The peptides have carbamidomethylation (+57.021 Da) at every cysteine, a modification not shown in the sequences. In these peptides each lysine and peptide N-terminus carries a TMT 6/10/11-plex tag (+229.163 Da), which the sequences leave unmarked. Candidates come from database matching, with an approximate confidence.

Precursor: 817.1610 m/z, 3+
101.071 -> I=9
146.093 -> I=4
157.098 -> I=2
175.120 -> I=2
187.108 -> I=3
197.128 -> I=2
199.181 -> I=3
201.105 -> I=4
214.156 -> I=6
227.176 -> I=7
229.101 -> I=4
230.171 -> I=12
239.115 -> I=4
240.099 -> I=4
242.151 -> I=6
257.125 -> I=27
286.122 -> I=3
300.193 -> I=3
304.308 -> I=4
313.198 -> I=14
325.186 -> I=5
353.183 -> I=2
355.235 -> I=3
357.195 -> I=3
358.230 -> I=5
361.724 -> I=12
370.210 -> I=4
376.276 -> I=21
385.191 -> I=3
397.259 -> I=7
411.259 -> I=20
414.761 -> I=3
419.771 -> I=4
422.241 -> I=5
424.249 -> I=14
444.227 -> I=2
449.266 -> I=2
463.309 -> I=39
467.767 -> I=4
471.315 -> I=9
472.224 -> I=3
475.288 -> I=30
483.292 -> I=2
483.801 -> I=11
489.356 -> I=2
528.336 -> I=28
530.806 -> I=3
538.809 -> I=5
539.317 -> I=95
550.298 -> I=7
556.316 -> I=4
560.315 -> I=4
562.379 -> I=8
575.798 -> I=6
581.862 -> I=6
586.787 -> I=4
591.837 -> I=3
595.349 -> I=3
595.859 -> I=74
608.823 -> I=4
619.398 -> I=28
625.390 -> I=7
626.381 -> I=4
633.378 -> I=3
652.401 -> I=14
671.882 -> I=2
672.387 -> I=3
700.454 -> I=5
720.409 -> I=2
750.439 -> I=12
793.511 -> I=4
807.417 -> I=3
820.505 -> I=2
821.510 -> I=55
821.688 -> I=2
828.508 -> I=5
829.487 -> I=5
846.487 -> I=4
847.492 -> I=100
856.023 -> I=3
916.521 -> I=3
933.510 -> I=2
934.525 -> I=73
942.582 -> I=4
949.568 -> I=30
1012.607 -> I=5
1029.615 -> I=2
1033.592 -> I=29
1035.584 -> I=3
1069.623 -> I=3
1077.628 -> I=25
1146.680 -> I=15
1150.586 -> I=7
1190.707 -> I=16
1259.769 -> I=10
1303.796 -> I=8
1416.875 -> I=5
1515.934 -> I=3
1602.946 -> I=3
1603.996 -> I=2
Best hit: QLGPPVQQIILVSPMGVSK 99%
Mass error: +2.8 ppm
Matched intensity: 61%
Source protein: General vesicular transport factor p115 (Uso1, P41542)
Location: 152-170
Residues the ladder does not order: P5-V6
Interpreted peaks: Q immonium at 101.07 | int GV at 157.10 | int VS at 187.11 | int PV at 197.13 | int II-CO at 199.18 | int PM-CO at 201.11 | int QI-CO at 214.16 | int II at 227.18 | int PM at 229.10 | whole tag at 230.17 | int QI at 242.15 | int QQ at 257.13 | int PMG at 286.12 | int LVS at 300.19 | int PVQ at 325.19 | int QII at 355.24 | b1 at 358.23 | int QQI at 370.21 | y1 at 376.28 | int PMGV at 385.19 | int PPVQ at 422.24 | y6++ at 424.25 | y2 at 463.31 | y7++ at 467.77 | b2 at 471.32 | int PMGVS at 472.22 | int QQII at 483.29 | b3 at 528.34 | int PPVQQ at 550.30 | y3 at 562.38 | y4 at 619.40 | b4 at 625.39 | y5 at 750.44 | a6 at 793.51 | b6 at 821.51 | y6-H2O at 829.49 | y6 at 847.49 | y7-H2O at 916.52 | y7 at 934.53 | b7 at 949.57 | y8 at 1033.59 | b8 at 1077.63 | y9 at 1146.68 | b9 at 1190.71 | y10 at 1259.77 | b10 at 1303.80 | b11 at 1416.88

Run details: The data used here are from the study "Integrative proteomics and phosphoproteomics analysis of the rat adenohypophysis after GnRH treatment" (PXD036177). Material from Rattus norvegicus was analysed. Proteolysis was carried out with trypsin. Fragment spectra were generated by HCD and measured on Q Exactive HF.